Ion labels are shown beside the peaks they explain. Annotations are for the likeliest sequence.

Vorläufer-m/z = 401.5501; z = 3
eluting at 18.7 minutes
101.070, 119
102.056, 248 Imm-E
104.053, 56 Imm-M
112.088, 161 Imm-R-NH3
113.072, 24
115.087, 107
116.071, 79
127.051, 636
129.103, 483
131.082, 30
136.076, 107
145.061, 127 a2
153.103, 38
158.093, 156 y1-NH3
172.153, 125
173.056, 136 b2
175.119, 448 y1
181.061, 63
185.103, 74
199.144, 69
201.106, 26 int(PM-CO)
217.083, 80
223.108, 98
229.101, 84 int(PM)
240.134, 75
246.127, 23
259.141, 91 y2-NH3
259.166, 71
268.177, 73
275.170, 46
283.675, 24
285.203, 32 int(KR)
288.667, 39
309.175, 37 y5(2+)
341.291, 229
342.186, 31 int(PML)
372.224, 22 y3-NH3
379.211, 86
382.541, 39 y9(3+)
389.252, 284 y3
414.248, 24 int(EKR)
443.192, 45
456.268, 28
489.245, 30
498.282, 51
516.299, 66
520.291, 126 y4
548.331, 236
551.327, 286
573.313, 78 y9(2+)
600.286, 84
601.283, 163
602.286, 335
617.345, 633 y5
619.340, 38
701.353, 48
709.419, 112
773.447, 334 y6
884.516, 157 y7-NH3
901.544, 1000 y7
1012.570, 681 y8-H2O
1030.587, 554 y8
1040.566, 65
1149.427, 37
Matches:
1) GDEKRPMLTR 0.99
PTMs: none; Molecular formula: C49H87N17O16S; Error: +3.9 ppm; Intensity explained: 56%; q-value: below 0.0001; Observed mass: 1201.628 Da; Order taken from the database: L8-T9

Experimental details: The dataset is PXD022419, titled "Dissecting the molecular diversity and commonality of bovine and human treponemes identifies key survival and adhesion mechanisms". The sample: material: cell pellet. Proteins were digested with trypsin. Mass spectrometer: Q Exactive.